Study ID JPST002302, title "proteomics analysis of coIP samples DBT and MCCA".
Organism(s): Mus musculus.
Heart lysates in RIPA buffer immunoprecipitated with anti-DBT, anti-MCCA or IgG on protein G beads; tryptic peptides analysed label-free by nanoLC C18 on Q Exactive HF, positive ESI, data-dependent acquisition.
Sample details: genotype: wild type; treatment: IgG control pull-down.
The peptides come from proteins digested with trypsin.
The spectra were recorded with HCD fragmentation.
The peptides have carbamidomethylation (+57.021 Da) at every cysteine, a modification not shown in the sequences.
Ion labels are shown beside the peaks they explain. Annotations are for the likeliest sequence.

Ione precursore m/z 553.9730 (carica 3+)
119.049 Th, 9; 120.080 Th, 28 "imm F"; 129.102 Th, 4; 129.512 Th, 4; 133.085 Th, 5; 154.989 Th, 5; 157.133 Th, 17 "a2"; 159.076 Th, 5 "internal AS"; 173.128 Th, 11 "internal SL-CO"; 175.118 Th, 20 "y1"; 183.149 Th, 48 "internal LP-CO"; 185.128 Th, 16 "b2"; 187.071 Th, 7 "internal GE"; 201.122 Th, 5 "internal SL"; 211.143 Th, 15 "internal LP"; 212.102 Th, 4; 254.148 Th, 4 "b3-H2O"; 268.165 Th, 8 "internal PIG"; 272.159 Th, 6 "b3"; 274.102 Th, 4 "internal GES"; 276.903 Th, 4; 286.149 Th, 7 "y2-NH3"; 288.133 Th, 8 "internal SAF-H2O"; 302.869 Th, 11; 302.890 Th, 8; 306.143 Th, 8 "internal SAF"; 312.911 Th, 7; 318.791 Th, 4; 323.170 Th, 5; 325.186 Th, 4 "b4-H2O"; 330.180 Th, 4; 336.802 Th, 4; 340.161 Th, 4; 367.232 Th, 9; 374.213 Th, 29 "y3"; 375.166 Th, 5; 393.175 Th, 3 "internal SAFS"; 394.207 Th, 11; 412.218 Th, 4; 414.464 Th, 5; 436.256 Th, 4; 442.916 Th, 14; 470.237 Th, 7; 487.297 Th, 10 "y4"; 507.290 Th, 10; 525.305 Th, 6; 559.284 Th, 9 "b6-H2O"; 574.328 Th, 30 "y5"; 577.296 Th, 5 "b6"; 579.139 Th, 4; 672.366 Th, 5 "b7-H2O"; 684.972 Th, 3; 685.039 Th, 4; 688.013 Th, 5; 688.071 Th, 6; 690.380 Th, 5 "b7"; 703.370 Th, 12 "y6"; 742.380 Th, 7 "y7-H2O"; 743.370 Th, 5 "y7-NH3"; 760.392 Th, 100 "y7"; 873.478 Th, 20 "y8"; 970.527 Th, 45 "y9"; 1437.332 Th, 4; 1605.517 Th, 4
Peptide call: LASAFSLPIGESLAQR [99%]
Modifications: none | Chemical formula: C74H122N20O23 | Intensity explained: 73% | Bond coverage: 11 of 15 | Protein: Small ribosomal subunit protein mS39 (Ptcd3, Q14C51) | Stretches of unproven order: L1-A2, A4-S6, A14-Q15